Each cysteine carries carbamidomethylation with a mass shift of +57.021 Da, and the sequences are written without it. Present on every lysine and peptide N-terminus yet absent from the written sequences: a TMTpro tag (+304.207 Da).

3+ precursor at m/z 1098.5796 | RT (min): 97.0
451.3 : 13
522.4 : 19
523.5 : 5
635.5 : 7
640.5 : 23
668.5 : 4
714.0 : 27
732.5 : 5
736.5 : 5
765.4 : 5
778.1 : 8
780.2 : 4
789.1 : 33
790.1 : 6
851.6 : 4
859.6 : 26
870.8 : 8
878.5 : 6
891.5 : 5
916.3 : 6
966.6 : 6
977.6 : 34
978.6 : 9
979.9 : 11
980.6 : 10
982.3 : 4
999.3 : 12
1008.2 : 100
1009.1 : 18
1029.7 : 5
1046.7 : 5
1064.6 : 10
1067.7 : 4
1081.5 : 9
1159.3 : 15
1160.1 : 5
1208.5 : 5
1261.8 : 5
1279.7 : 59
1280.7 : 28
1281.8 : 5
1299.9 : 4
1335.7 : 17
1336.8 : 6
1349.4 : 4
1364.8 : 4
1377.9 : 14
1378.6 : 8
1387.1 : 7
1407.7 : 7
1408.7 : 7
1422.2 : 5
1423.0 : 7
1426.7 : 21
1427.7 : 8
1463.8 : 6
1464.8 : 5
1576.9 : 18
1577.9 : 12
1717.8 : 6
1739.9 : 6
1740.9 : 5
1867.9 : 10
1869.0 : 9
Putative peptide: LMSELVSN[+0.9840]GVQIYQFPTDDDTIAK
Confidence: 0.95
Share of listed intensity explained: 83% | Bonds covered: 18 of 23 | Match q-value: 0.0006 | Protein match: Septin-10 (SEPTIN10, Q9P0V9) | Position in protein: 225-248 | Organism: Homo sapiens | Neutral mass: 3292.717 Da
Assigned peaks: y1 (451.3) | y2 (522.4) | y2 isotope (523.5) | y3 (635.5) | y9++ (640.5) | y10++ (714.0) | y4 (736.5) | b4 (765.4) | y11++ (778.1) | b12++ (789.1) | y5 (851.6) | y12++ (859.6) | b5 (878.5) | y13++ (916.3) | y6 (966.6) | b6 (977.6) | b6 isotope (978.6) | y14++ (979.9) | b15-H2O++ (999.3) | b15++ (1008.2) | y15++ (1029.7) | b7-H2O (1046.7) | b7 (1064.6) | y7 (1081.5) | y18++ (1159.3) | y9 (1279.7) | y9 isotope (1280.7) | b10 (1335.7) | b10 isotope (1336.8) | b22-H2O++ (1377.9) | y10-H2O (1408.7) | b23++ (1422.2) | y10 (1426.7) | y10 isotope (1427.7) | b11 (1463.8) | b11 isotope (1464.8) | b12 (1576.9) | b12 isotope (1577.9) | y12 (1717.8) | b13 (1739.9) | b13 isotope (1740.9) | b14 (1867.9) | b14 isotope (1869.0)

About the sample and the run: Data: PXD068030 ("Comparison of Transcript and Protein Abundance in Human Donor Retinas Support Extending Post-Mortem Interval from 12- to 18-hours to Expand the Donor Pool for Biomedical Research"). The material is from Homo sapiens. Recorded for this sample: material: retina (macular punch inferior to fovea); mixed in multiplex: post-mortem interval 12 h and 18 h, 7 donors; fraction: high pH fraction 27% acetonitrile. Protease: trypsin. For these measurements the instrument was Orbitrap Eclipse and fragmentation was done by CID. Fragment m/z values are accurate only to about 0.5.